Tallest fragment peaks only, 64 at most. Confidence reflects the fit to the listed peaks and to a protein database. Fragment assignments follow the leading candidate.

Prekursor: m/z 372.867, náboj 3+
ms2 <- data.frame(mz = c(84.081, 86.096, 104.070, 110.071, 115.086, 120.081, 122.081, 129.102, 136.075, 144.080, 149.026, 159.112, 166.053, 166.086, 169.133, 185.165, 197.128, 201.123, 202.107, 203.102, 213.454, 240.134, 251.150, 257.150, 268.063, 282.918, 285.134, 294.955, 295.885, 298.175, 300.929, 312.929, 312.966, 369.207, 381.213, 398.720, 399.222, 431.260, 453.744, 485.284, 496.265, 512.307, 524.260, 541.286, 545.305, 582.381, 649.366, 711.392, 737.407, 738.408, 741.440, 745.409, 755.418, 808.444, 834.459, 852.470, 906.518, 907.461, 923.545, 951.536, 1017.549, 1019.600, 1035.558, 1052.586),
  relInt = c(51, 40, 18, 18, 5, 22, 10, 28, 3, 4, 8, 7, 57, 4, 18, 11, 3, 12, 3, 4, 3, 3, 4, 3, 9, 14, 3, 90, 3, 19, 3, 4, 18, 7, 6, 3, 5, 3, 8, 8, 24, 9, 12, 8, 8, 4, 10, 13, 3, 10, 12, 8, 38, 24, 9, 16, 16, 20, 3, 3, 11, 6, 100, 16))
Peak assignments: 166.053 -> y1 | 541.286 -> b4 | 755.418 -> b6 | 852.470 -> b7 | 951.536 -> b8 | 201.123 -> y2-CH4SO | 298.175 -> y3-CH4SO | 399.222 -> y4-CH4SO | 512.307 -> y5-CH4SO | 649.366 -> y6-CH4SO | 240.134 -> b2-NH3 | 120.081 -> b2-H2O 2+ | 524.260 -> b4-NH3 | 737.407 -> b6-H2O | 369.207 -> b6-H2O 2+ | 834.459 -> b7-H2O | 923.545 -> a8 | 84.081 -> K-NH3 immonium | 86.096 -> L/I immonium | 110.071 -> H immonium
ID: KQFHLTPVM(ox), 99%
Mods: oxidation on M9
Formula: C51H81N13O13S
Monoisotopic mass: 1115.5798 Da
Bond coverage: 4 of 8
Protein: Glycylpeptide N-tetradecanoyltransferase 1 (NMT1, P30419)
Species: Homo sapiens
Observed mass: 1115.579 Da
Order not shown by the fragments: K1-H4, L5-T6

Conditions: The study's record names Homo sapiens and Human immunodeficiency virus 1. Sample details: strain: CD4.221-C*12:02; material: B lymphoblastoid cells; treatment: HIV-1 NL4-3 infection; genotype: virus wild type; time: 3 days post infection; extract: HLA class I peptides (W6/32 immunoprecipitation); fraction: odd fraction pool. Digestion protocol: none (no protease). Run on Q Exactive HF.